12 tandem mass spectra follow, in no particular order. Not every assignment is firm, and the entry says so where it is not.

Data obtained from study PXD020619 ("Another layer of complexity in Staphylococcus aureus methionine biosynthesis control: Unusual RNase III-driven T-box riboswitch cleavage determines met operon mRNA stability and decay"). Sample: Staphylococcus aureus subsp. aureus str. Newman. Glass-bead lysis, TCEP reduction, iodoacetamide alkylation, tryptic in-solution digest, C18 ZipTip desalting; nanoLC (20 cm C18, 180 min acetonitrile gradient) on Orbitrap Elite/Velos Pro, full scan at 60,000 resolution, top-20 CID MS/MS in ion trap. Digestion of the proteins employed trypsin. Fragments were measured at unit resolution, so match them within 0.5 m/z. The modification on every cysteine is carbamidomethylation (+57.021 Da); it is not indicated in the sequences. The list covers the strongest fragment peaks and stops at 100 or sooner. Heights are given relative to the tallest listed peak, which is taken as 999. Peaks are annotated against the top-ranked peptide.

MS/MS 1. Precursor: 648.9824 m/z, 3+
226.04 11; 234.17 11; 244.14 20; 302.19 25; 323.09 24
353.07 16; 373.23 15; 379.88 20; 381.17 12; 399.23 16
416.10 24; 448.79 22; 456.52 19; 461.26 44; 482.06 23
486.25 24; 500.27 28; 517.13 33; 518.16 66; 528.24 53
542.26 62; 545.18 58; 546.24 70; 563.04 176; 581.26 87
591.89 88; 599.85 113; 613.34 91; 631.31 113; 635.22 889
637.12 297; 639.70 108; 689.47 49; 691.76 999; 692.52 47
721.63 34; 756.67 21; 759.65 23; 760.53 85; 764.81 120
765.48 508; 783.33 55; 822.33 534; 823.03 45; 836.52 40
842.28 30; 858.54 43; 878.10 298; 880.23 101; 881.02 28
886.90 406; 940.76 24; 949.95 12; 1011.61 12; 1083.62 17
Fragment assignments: 1083.62 y9 | 542.26 y9(2+) | 599.85 y10(2+) | 635.22 y11(2+) | 691.76 y12(2+) | 765.48 y13(2+) | 822.33 y14(2+) | 886.90 y15(2+) | 591.89 y15(3+) | 302.19 b3 | 416.10 b4 | 563.04 b5 | 878.10 y15-18(2+) | 545.18 b5-18 | 546.24 b5-17 | 689.47 b13-18(2+)
Call: GDENFIADGLSFEQMK(+8.01)K(+8.01)
P(correct): 90%
Modifications: a heavy SILAC label on K16 and a heavy SILAC label on K17; Precursor mass error: -0.8 ppm; Intensity explained: 70%; Bond coverage: 7 of 16; Protein: Glycine--tRNA ligase (glyQS, A6QHA8); Neutral mass: 1943.925 Da

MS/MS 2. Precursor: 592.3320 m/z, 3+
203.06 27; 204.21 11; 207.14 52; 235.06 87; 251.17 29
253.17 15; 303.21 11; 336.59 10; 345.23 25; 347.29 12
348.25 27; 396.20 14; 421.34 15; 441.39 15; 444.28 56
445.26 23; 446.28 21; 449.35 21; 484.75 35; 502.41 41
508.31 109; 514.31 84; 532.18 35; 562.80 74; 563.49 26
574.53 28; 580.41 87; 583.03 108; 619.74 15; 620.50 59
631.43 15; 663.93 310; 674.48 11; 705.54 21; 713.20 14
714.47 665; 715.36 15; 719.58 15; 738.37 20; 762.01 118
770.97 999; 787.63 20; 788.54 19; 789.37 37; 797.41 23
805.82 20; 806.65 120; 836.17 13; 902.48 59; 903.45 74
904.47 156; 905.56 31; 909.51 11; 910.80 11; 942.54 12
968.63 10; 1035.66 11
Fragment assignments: 484.75 y9(2+) | 562.80 y11(2+) | 620.50 y12(2+) | 663.93 y13(2+) | 714.47 y14(2+) | 770.97 y15(2+) | 514.31 y15(3+) | 806.65 y16(2+) | 235.06 b2 | 348.25 b3 | 449.35 b4 | 705.54 y14-18(2+) | 797.41 y16-18(2+) | 789.37 b8-18 | 207.14 a2 | 508.31 a5 or y15-18(3+)
Call: YALTSDGVSPR(+10.01)PIPGVK(+8.01)
P(correct): 99%
Modifications: a heavy SILAC label on R11 and a heavy SILAC label on K17; Precursor mass error: -0.1 ppm; Intensity explained: 68%; Bond coverage: 7 of 16; Protein: Pyruvate flavodoxin ferredoxin oxidoreductase, alpha subunit (porA, A0A0H3K8F3); Neutral mass: 1773.974 Da

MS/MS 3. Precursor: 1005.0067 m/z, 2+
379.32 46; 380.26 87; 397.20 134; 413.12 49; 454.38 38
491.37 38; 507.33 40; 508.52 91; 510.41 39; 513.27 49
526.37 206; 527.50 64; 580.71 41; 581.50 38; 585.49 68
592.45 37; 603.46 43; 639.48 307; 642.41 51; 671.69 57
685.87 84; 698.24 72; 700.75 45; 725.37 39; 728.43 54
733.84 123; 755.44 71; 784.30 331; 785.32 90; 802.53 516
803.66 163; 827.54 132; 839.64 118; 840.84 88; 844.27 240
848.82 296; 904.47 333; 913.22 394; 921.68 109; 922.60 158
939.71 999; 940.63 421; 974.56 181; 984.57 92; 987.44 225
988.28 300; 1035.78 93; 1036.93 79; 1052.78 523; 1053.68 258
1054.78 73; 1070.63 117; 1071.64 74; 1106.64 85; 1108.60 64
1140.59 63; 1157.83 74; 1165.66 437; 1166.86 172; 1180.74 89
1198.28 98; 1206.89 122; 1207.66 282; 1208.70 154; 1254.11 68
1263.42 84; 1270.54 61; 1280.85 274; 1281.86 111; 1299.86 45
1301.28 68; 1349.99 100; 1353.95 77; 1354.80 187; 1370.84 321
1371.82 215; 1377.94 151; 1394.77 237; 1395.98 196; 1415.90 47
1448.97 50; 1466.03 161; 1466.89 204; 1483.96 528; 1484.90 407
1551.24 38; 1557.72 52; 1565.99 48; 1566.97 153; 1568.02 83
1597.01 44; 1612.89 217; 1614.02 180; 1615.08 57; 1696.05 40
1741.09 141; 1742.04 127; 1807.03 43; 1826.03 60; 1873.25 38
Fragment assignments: 397.20 y3 | 639.48 y5 | 802.53 y6 | 939.71 y7 | 1052.78 y8 | 1165.66 y9 | 1280.85 y10 | 1394.77 y11 | 698.24 y11(2+) | 1566.97 y13 | 784.30 y13(2+) | 1696.05 y14 | 848.82 y14(2+) | 913.22 y15(2+) | 844.27 b8 | 1070.63 b10 | 1207.66 b11 | 1370.84 b12 | 1483.96 b13 | 1612.89 b14 | 1741.09 b15 | 379.32 y3-18 | 380.26 y3-17 | 921.68 y7-18 | 922.60 y7-17 | 1448.97 y12-17 | 839.64 y14-18(2+) | 1807.03 y15-18 | 827.54 b8-17 | 1466.89 b13-17 | 526.37 y4 or b5-18 | 1466.03 y12 or b13-18 | 803.66 y6+i | 940.63 y7+i | 1071.64 b10+i | 1166.86 y9+i | 1208.70 b11+i | 1281.86 y10+i | 1371.82 b12+i | 1484.90 b13+i | 1568.02 y13+i | 1614.02 b14+i | 1742.04 b15+i
Call: AIEETANDIIHYIEQNK(+8.01)
P(correct): 99%
Modifications: a heavy SILAC label on K17; Precursor mass error: -0.2 ppm; Intensity explained: 67%; Bond coverage: 13 of 16; Protein: Putative pyruvate, phosphate dikinase regulatory protein (NWMN_1466, A6QHA6); Neutral mass: 2007.999 Da

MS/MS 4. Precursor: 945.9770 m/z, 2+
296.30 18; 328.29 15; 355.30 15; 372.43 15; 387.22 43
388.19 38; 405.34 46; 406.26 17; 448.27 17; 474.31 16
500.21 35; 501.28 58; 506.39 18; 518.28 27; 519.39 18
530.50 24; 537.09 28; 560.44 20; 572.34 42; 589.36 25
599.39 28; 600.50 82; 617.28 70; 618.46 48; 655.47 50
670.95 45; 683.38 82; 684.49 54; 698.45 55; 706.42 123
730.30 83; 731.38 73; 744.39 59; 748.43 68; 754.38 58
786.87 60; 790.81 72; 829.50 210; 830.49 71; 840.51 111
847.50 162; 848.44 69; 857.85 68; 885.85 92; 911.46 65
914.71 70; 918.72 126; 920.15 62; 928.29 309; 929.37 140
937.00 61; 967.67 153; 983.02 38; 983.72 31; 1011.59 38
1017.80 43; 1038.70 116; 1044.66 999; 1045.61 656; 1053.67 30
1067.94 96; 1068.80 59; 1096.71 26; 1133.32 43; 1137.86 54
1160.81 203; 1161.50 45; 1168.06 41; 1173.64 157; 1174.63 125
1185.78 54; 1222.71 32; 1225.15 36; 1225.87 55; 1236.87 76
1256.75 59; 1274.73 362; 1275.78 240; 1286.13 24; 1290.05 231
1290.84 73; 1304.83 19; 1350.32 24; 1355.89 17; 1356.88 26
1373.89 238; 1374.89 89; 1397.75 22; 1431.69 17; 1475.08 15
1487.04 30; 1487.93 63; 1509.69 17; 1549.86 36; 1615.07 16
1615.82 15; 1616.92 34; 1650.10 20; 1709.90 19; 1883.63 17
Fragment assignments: 706.42 y5 | 1044.66 y8 | 1173.64 y9 | 1274.73 y10 | 1373.89 y11 | 405.34 b3 | 518.28 b4 | 617.28 b5 | 847.50 b7 | 1185.78 b10 | 1256.75 y10-18 | 387.22 b3-18 | 501.28 b4-17 | 599.39 b5-18 | 600.50 b5-17 | 829.50 b7-18 | 1397.75 b12-18 | 589.36 a5 | 406.26 b3+i | 848.44 b7+i | 1045.61 y8+i | 1174.63 y9+i | 1275.78 y10+i | 1374.89 y11+i
Call: QFEIVTEPIQTEQYR(+10.01)
P(correct): 99%
Modifications: a heavy SILAC label on R15; Precursor mass error: -0.2 ppm; Intensity explained: 48%; Bond coverage: 6 of 14; Protein: Molybdopterin synthase catalytic subunit (moaE, A0A0H3K9Z8); Neutral mass: 1889.939 Da

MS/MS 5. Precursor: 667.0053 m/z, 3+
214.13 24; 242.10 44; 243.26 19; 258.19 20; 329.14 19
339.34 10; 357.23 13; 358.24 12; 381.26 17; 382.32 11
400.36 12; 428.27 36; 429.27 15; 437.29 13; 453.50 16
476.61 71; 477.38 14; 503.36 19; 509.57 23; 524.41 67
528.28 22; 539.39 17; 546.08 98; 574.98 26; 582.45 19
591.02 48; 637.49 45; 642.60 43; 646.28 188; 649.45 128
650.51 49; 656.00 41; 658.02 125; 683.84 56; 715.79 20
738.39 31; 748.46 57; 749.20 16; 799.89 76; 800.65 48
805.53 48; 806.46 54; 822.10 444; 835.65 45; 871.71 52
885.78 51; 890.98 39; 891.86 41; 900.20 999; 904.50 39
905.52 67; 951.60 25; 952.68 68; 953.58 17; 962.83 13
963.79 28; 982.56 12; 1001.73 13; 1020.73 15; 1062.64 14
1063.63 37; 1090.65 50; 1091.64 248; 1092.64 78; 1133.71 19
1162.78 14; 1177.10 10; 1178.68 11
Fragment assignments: 524.41 y5 | 637.49 y6 | 509.57 y9(2+) | 591.02 y10(2+) | 683.84 y12(2+) | 822.10 y14(2+) | 871.71 y15(2+) | 900.20 y16(2+) | 258.19 b3 | 738.39 b13(2+) | 646.28 y11-18(2+)
Call: SLGVFEGEYK(+8.01)DEISANPK(+8.01)
P(correct): 99%
Modifications: a heavy SILAC label on K10 and a heavy SILAC label on K18; Precursor mass error: +1.2 ppm; Intensity explained: 47%; Bond coverage: 8 of 17; Protein: phosphoglycerate mutase (2,3-diphosphoglycerate-dependent) (NWMN_0367, A0A0H3K6X8); Neutral mass: 1997.994 Da

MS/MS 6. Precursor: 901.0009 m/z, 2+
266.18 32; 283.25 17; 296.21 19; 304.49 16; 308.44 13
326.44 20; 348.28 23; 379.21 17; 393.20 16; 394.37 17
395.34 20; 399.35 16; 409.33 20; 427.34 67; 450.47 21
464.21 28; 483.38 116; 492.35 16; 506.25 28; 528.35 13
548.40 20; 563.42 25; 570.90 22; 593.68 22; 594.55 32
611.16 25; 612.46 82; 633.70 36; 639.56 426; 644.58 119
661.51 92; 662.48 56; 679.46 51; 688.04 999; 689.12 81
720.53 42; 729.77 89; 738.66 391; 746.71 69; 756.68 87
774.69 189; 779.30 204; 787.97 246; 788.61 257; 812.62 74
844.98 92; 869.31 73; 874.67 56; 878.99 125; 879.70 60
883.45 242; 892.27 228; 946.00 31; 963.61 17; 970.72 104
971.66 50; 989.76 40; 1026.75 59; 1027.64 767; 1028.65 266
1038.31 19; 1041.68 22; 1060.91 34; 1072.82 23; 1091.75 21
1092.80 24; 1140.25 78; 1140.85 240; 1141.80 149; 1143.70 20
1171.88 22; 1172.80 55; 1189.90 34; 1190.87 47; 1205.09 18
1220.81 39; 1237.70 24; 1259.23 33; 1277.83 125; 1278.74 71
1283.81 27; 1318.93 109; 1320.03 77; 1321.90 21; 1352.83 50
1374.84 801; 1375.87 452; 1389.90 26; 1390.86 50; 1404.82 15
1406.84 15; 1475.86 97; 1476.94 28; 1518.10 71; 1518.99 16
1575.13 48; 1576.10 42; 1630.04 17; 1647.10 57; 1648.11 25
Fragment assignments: 483.38 y4 | 612.46 y5 | 812.62 y7 | 450.47 y8(2+) | 970.72 y9 | 1027.64 y10 | 1140.85 y11 | 570.90 y11(2+) | 1277.83 y12 | 639.56 y12(2+) | 1374.84 y13 | 688.04 y13(2+) | 1475.86 y14 | 738.66 y14(2+) | 787.97 y15(2+) | 326.44 b3 | 427.34 b4 | 661.51 b6 | 774.69 b7 | 989.76 b10 | 1189.90 b12 | 1318.93 b13 | 1389.90 b14 | 1518.10 b15 | 1647.10 b16 | 729.77 y14-18(2+) | 779.30 y15-18(2+) | 756.68 b7-18 | 1072.82 b11-18 | 1171.88 b12-18 | 746.71 a7 | 874.67 a9 | 892.27 p-18(2+) | 1028.65 y10+i | 1141.80 y11+i | 1278.74 y12+i | 1320.03 b13+i | 1375.87 y13+i | 1476.94 y14+i | 1518.99 b15+i | 1648.11 b16+i
Call: IIVTPHLGASTVEAQEK(+8.01)
P(correct): 98%
Modifications: a heavy SILAC label on K17; Precursor mass error: -0.0 ppm; Intensity explained: 74%; Bond coverage: 14 of 16; Protein: D-3-phosphoglycerate dehydrogenase (serA, A0A0H3KDB7); Neutral mass: 1799.987 Da

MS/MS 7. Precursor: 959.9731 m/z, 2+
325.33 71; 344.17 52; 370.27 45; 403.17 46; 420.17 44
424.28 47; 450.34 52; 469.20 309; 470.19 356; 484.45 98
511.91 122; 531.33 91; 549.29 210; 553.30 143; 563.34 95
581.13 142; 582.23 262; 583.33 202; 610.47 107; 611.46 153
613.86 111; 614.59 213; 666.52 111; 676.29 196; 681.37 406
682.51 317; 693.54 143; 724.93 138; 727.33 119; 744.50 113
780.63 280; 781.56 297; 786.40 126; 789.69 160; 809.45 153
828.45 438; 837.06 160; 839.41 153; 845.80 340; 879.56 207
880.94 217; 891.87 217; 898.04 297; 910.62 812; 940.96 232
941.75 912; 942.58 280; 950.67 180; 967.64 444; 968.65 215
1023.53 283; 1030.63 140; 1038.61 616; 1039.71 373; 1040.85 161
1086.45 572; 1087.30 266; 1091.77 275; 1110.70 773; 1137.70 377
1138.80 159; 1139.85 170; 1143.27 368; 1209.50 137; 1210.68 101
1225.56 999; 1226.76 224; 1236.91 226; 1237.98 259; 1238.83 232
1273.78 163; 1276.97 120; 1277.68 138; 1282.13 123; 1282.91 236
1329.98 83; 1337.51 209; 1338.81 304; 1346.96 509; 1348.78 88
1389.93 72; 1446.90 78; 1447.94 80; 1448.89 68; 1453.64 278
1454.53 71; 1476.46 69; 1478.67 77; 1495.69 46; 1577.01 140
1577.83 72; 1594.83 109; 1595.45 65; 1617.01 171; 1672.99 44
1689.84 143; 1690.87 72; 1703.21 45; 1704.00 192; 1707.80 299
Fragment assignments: 325.33 y3 | 424.28 y4 | 553.30 y5 | 666.52 y6 | 910.62 y8 | 1023.53 y9 | 1110.70 y10 | 1225.56 y11 | 1338.81 y12 | 1453.64 y13 | 727.33 y13(2+) | 1617.01 y14 | 1704.00 y15 | 581.13 b5 | 809.45 b7 | 1495.69 b13 | 1594.83 b14 | 1707.80 b15 | 563.34 b5-18 | 676.29 b6-18 | 1478.67 b13-17 | 1689.84 b15-18 | 1226.76 y11+i | 1454.53 y13+i
Call: TNSYDLDSIDEIEVIGK(+8.01)
P(correct): 98%
Modifications: a heavy SILAC label on K17; Precursor mass error: +0.9 ppm; Intensity explained: 27%; Bond coverage: 13 of 16; Protein: Phage repressor (NWMN_1812, A0A0H3K9C9); Neutral mass: 1917.932 Da

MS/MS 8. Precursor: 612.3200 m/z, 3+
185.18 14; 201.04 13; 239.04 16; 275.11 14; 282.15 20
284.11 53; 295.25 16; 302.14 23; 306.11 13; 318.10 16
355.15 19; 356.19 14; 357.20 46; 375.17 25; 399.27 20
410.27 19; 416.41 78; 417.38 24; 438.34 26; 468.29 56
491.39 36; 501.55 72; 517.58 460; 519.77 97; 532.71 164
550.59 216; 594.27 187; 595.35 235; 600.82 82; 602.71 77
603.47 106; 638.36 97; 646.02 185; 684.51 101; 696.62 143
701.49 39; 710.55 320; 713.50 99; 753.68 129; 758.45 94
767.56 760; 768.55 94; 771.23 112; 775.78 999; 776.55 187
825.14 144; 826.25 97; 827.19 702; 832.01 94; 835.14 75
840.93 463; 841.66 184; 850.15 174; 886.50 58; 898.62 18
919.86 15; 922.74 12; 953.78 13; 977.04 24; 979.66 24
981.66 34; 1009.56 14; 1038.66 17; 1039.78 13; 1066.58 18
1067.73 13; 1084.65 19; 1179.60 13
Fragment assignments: 302.14 y2 | 416.41 y3 | 771.23 y6 | 684.51 y11(2+) | 835.14 y14(2+) | 468.29 b4 | 638.36 b6 | 532.71 b9(2+) | 646.02 b11(2+) | 710.55 b12(2+) | 767.56 b13(2+) | 840.93 b14(2+) | 701.49 b12-18(2+) | 758.45 b13-18(2+) | 832.01 b14-18(2+) | 417.38 y3+i
Call: R(+10.01)DGEVALFR(+10.01)PEENFK(+8.01)
P(correct): 99%
Modifications: a heavy SILAC label on R1, a heavy SILAC label on R9 and a heavy SILAC label on K15; Precursor mass error: +0.8 ppm; Intensity explained: 34%; Bond coverage: 8 of 14; Protein: Probable branched-chain-amino-acid aminotransferase (ilvE, P63512); Neutral mass: 1833.938 Da

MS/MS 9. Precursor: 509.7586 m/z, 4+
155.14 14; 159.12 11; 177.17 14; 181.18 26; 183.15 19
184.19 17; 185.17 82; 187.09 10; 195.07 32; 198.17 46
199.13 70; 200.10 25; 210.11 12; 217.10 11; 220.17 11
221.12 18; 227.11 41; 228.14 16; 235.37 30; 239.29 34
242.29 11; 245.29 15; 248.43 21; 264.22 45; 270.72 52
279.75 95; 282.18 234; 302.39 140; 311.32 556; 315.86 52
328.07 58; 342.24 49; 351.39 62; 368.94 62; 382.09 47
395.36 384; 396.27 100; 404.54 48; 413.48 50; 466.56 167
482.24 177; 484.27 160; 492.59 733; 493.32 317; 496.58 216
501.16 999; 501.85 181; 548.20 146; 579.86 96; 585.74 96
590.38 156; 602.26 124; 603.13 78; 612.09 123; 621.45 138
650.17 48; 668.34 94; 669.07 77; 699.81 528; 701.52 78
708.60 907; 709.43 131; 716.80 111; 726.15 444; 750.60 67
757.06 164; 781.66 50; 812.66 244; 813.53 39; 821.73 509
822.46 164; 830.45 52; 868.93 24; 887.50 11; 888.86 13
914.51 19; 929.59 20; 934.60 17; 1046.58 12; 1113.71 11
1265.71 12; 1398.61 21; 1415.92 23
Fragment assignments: 185.17 y1 | 282.18 y2 | 395.36 y3 | 198.17 y3(2+) | 621.45 y5 | 311.32 y5(2+) | 492.59 y8(2+) | 612.09 y10(2+) | 668.34 y11(2+) | 726.15 y12(2+) | 701.52 b6 | 1415.92 b12 | 708.60 b12(2+) | 757.06 b13(2+) | 821.73 b14(2+) | 264.22 y2-18 | 1398.61 b12-17 | 812.66 b14-18(2+) | 699.81 b12-18(2+) or b12-17(2+) | 396.27 y3+i
Call: QATWVDLTHTFDPEIPR(+10.01)
P(correct): 99%
Modifications: a heavy SILAC label on R17; Precursor mass error: +0.7 ppm; Intensity explained: 52%; Bond coverage: 9 of 16; Protein: Uncharacterized protein (NWMN_0347, A0A0H3K6W6); Neutral mass: 2035.005 Da

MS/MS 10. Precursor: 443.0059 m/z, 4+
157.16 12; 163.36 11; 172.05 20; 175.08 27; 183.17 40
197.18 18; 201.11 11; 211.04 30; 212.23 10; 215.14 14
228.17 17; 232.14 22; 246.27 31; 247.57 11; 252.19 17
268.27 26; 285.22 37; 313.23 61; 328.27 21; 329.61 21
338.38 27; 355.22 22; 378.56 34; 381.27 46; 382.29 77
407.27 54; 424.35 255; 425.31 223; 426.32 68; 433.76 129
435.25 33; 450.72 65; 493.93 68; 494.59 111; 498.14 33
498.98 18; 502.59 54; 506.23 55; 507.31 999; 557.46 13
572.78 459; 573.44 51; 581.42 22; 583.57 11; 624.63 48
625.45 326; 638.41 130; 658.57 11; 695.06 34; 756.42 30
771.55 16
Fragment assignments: 381.27 y3 | 494.59 y4 | 625.45 y5 | 756.42 y6 | 435.25 y7(2+) | 507.31 b8(2+) | 572.78 b9(2+) | 638.41 b10(2+) | 695.06 b11(2+) | 285.22 b2-18
Call: K(+8.01)R(+10.01)NEILQLMMLEPK(+8.01)
P(correct): 99%
Modifications: a heavy SILAC label on K1, a heavy SILAC label on R2 and a heavy SILAC label on K14; Precursor mass error: -0.3 ppm; Intensity explained: 55%; Bond coverage: 5 of 13; Protein: FeS assembly ATPase SufC (sufC, A0A0H3K7Q2); Neutral mass: 1767.994 Da

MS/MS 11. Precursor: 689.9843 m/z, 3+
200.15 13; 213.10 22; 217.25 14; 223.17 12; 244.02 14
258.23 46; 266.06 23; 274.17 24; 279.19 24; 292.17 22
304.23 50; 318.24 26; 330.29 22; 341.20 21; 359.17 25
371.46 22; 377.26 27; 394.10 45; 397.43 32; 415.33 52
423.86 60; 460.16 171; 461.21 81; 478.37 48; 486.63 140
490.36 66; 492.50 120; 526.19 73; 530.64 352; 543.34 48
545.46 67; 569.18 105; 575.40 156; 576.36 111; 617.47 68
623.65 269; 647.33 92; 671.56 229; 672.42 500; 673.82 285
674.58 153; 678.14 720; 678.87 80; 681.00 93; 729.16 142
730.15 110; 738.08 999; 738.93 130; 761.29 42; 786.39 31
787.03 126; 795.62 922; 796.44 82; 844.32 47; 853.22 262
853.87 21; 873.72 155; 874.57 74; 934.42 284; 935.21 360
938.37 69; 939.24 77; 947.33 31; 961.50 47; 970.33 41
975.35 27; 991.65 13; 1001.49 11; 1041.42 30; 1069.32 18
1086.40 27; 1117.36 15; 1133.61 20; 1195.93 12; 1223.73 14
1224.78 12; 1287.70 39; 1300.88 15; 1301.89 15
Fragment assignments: none made
Call: unassigned
Neutral mass: 2066.931 Da

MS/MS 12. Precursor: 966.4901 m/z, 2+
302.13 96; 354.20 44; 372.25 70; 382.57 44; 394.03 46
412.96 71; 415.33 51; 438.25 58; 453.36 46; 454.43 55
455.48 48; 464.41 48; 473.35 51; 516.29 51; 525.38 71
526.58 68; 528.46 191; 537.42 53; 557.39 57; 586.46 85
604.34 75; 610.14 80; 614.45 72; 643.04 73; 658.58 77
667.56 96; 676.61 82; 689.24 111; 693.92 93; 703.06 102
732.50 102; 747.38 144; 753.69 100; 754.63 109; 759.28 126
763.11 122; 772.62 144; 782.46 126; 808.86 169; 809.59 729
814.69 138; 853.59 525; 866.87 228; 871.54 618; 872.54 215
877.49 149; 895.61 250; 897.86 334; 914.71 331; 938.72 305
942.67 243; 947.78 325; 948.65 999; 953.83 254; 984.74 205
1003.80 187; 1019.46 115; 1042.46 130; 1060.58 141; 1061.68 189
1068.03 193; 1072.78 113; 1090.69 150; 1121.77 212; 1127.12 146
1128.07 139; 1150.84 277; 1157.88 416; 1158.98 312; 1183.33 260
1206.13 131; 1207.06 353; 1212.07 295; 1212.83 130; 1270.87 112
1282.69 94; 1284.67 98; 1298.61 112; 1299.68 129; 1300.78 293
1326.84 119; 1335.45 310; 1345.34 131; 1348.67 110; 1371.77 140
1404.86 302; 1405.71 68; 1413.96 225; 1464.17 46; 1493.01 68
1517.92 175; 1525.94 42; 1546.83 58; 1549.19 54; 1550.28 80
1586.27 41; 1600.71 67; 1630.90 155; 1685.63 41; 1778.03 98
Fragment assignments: 302.13 y2 | 415.33 y3 | 528.46 y4 | 942.67 y7 | 1300.78 y10 | 1413.96 y11 | 809.59 y13(2+) | 372.25 b4 | 747.38 b7 | 1404.86 b12 | 703.06 b12(2+) | 1517.92 b13 | 1630.90 b14 | 1778.03 b15 | 1282.69 y10-18 | 354.20 b4-18 | 614.45 b6-18 | 604.34 a6 | 1405.71 b12+i
Call: AQDGFLDQDK(+8.01)YDIIFK(+8.01)
P(correct): 99%
Modifications: a heavy SILAC label on K10 and a heavy SILAC label on K16; Precursor mass error: +0.5 ppm; Intensity explained: 20%; Bond coverage: 10 of 15; Protein: Amidohydrolase family protein (NWMN_2479, A0A0H3KJ04); Neutral mass: 1930.966 Da